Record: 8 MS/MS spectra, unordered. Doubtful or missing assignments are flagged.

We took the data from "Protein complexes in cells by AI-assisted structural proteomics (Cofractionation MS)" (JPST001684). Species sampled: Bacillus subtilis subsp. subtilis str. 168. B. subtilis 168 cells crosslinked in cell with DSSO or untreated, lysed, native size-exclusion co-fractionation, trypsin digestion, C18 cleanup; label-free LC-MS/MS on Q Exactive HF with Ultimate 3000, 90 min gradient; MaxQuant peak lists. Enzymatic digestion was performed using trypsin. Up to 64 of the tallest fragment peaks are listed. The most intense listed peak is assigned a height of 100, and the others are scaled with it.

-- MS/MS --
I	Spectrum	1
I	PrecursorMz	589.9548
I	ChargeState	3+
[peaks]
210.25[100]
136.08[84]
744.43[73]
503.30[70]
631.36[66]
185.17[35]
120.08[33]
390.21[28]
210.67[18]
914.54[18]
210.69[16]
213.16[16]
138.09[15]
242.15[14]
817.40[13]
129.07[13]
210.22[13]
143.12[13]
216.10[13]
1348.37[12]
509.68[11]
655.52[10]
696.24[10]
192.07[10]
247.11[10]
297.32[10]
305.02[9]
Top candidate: NTDGSTDYGILQINSR[+14.0157]
Est. probability: 0.40
Interpreted peaks: imm Y (136.08); b2 (216.10); int LQ (242.15); y3 (390.21); y4 (503.30); y5 (631.36); y6 (744.43); y8 (914.54)

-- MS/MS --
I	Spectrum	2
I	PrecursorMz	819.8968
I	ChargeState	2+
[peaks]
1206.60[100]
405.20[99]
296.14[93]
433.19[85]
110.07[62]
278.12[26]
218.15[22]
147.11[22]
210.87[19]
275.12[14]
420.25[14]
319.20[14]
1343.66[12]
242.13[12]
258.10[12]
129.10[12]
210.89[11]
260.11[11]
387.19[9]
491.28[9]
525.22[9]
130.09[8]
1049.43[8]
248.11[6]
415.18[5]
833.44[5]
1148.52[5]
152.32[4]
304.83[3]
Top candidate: ASHHPFEENVATTAK
Est. probability: 0.99
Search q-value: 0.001 | Protein match: Probable fructose-bisphosphate aldolase (fbaA, P13243)
Interpreted peaks: imm H (110.07); y1-H2O (129.10); y1-NH3 (130.09); y1 (147.11); y2 (218.15); int HH (275.12); b3-H2O (278.12); b3 (296.14); y3 (319.20); a4 (405.20); b4-H2O (415.18); y4 (420.25); b4 (433.19); y5 (491.28); b9^2 (525.22); y8 (833.44); b9 (1049.43); b10 (1148.52); y11 (1206.60); y12 (1343.66)

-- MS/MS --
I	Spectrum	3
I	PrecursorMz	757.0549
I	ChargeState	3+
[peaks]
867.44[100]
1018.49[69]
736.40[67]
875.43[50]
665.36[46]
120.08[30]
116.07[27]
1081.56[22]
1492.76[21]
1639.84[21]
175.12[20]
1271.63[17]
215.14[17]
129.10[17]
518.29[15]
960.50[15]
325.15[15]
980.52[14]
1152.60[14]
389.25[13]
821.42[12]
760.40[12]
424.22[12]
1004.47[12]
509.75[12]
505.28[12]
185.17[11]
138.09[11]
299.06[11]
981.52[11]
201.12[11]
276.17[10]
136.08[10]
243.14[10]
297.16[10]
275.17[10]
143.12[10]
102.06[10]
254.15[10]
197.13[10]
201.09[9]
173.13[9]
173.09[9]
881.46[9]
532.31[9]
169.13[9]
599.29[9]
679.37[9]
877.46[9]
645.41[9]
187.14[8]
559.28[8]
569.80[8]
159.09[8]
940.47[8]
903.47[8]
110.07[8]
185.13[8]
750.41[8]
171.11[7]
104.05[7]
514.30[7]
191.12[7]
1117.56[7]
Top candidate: DFRELVDE[+14.0157]VATLMAFEITR
Est. probability: 0.90
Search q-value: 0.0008 | Protein match: Uracil phosphoribosyltransferase (upp, P39149)
Interpreted peaks: imm E (102.06); imm M (104.05); imm F (120.08); int VA-CO (143.12); int VA (171.11); int AT (173.09); y1 (175.12); int TL-CO (187.14); int TL-H2O (197.13); int TL (215.14); int EL (243.14); y2 (276.17); y3 (389.25); b8^2 (509.75); y4 (518.29); b9^2 (559.28); y5 (665.36); y6 (736.40); b6 (760.40); y7 (867.44); b7 (875.43); y8 (980.52); b8 (1018.49); y9 (1081.56); b9 (1117.56); y10 (1152.60); b11-H2O (1271.63)

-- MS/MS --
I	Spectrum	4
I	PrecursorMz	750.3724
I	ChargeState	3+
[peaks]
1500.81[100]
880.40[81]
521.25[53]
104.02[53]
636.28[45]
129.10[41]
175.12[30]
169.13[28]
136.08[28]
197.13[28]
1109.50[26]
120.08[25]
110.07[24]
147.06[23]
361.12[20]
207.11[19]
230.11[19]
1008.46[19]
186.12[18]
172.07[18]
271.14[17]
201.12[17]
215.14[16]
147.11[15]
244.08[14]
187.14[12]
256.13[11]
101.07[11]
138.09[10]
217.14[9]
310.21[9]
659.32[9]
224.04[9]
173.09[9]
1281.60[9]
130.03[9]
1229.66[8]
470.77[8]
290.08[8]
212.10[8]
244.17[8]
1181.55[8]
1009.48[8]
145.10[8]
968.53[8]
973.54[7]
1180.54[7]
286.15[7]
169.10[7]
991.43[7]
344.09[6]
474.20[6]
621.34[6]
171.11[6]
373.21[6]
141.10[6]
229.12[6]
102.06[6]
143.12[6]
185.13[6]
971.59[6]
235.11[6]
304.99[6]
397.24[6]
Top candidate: C[+71.0371]N[+0.9840]ALGKPVITATQMLDSMQR
Est. probability: 0.90
Protein match: Pyruvate kinase (pyk, P80885)
Interpreted peaks: imm Q (101.07); a1 (147.06); y1 (175.12); y2-NH3 (286.15); b2 (290.08); int PVI (310.21); b3-NH3 (344.09); b3 (361.12); b4 (474.20); y4 (521.25); b12^2 (621.34); y5 (636.28); b6 (659.32); y7 (880.40); b9 (968.53); y8-NH3 (991.43); y8 (1008.46); y9 (1109.50); y10 (1180.54); y11 (1281.60)

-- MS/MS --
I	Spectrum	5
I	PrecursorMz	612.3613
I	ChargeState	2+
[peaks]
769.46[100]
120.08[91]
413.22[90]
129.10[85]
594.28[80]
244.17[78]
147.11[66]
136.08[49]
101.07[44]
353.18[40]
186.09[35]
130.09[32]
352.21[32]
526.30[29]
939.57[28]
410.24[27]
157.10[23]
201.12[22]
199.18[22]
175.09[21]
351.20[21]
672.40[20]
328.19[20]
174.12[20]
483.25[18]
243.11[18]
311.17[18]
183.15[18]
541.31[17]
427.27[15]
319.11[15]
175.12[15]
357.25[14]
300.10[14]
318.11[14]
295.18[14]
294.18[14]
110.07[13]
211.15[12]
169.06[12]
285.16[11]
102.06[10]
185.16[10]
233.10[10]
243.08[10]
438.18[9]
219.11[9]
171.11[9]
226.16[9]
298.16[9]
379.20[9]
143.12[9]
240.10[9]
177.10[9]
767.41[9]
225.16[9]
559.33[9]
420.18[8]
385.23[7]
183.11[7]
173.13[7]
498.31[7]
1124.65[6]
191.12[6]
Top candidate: VGQGLPLW[+15.9949]LPK
Est. probability: 0.90
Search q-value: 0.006 | Protein match: Threonine--tRNA ligase 1 (thrS, P18255)
Interpreted peaks: imm Q (101.07); a2 (129.10); y1-NH3 (130.09); y1 (147.11); b2 (157.10); y2-H2O (226.16); int GQG (243.11); y2 (244.17); b3 (285.16); y5-NH3^2 (328.19); y3 (357.25); y6^2 (385.23); int PLW[+15.9949] (413.22); int LPLW[+15.9949] (526.30); y4-H2O (541.31); y4 (559.33); y5 (672.40); y6 (769.46); y8 (939.57); y10 (1124.65)

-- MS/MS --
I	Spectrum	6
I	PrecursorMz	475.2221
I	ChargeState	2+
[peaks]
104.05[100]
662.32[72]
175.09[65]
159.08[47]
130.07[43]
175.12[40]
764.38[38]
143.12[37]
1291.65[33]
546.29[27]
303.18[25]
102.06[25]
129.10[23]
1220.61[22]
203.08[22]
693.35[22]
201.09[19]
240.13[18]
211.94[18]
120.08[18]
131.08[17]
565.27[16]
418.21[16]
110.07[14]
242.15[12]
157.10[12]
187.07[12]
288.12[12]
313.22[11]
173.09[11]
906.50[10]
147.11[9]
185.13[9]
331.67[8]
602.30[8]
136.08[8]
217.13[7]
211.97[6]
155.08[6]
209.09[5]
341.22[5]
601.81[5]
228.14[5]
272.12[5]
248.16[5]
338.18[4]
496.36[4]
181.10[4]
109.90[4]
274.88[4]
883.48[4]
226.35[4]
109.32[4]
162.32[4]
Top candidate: none found

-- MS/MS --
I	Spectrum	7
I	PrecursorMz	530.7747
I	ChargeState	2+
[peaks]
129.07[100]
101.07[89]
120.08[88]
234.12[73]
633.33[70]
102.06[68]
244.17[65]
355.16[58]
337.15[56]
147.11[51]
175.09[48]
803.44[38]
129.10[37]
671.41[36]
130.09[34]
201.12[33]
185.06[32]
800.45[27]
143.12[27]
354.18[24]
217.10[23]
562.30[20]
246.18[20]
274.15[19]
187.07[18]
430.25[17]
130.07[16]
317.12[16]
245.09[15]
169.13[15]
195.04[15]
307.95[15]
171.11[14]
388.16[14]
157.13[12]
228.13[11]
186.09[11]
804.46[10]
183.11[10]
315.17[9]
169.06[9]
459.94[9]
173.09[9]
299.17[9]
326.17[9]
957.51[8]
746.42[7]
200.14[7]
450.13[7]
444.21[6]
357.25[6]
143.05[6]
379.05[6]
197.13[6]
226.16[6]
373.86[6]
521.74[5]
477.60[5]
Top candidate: GAEGLANW[+15.9949]VK
Est. probability: 0.75
Interpreted peaks: a2 (101.07); imm E (102.06); b2 (129.07); y1-H2O (129.10); y1-NH3 (130.09); y1 (147.11); y2 (246.18); int LAN (299.17); int ANW[+15.9949] (388.16); y3-H2O (430.25); y4 (562.30); y5 (633.33); y6 (746.42); y7 (803.44)

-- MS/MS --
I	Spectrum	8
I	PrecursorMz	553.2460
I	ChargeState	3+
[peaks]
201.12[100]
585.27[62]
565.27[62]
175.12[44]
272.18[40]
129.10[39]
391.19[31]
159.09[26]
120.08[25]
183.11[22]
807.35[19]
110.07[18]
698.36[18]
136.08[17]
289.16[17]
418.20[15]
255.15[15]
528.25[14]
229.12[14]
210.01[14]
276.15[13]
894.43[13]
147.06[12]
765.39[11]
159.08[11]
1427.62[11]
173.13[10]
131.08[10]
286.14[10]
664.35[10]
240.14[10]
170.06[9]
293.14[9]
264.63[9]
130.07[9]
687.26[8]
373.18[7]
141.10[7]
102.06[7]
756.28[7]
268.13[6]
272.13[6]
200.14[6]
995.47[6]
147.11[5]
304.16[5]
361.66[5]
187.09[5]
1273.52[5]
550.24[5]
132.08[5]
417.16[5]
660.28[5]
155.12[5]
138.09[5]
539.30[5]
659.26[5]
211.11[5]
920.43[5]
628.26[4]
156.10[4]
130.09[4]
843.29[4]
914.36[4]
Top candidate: DLGVDYC[+71.0371]VIGHSER plus an aluminium ion in place of three protons (+23.958 Da), site not determined
Est. probability: 0.40
Interpreted peaks: imm E (102.06); imm H (110.07); imm Y (136.08); y1 (175.12); a2 (201.12); b2-H2O (211.11); b2 (229.12); y4^2 (264.63); b3-H2O (268.13); b3 (286.14); y5^2 (293.14); y2 (304.16); y3-H2O (373.18); y3 (391.19); y4 (528.25); y5 (585.27); y10-H2O^2 (628.26); a6 (659.26); b6 (687.26); y6 (698.36); b7-H2O (843.29); y10 (1273.52)